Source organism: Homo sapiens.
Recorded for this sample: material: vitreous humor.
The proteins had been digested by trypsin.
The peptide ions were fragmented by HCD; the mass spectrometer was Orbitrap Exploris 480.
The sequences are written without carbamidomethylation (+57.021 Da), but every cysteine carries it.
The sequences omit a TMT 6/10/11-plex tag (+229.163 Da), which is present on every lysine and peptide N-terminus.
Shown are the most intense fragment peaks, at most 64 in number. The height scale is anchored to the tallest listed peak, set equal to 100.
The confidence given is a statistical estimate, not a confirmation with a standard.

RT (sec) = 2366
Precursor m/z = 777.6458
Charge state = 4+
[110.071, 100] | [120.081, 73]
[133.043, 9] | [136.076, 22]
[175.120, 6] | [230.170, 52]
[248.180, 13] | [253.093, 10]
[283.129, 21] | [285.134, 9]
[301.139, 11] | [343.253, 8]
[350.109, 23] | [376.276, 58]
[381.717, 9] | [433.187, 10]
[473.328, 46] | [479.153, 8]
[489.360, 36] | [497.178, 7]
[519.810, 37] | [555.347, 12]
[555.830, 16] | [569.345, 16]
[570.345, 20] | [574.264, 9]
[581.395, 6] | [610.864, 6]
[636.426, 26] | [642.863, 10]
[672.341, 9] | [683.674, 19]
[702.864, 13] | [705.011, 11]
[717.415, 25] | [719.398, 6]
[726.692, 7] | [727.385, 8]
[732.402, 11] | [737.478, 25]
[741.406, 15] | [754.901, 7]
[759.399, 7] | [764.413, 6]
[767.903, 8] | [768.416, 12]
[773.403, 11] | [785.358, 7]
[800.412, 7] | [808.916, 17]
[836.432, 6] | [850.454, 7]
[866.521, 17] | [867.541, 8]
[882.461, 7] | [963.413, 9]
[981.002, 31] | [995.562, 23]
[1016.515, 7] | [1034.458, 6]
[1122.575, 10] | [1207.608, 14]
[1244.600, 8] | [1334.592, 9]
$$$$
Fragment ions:
| m/z | ion |
|---|---|
| 110.071 | H immonium |
| 120.081 | F immonium |
| 376.276 | y1 |
| 230.170 | cleaved tag |
| 519.810 | b7(2+) |
| 489.360 | y2 |
| 636.426 | y3 |
| 737.478 | y4 |
| 350.109 | internal HDN(-17.03) |
| 995.562 | y6 |
| 808.916 | b12(2+) |
| 866.521 | y5 |
| 569.345 | b8(2+) |
| 1207.608 | y8 |
| 773.403 | b11(2+) |
| 705.011 | b16(3+) |
| 253.093 | internal HD |
| 642.863 | b9(2+) |
| 133.043 | C(cam) immonium |
| 285.134 | internal FH |
| 343.253 | b1 |
| 479.153 | internal HDN(-17.03)E |
| 497.178 | internal FHDN(-17.03) |
| 882.461 | b13(2+) |
| 800.412 | b12-NH3(2+) |
| 581.395 | b3-NH3 |
Leading candidate: LVRPEVDVM(+15.99)CTAFHDN(-17.03)EETFLK
Assignment confidence: 0.70
Observed mass: 3106.554 Da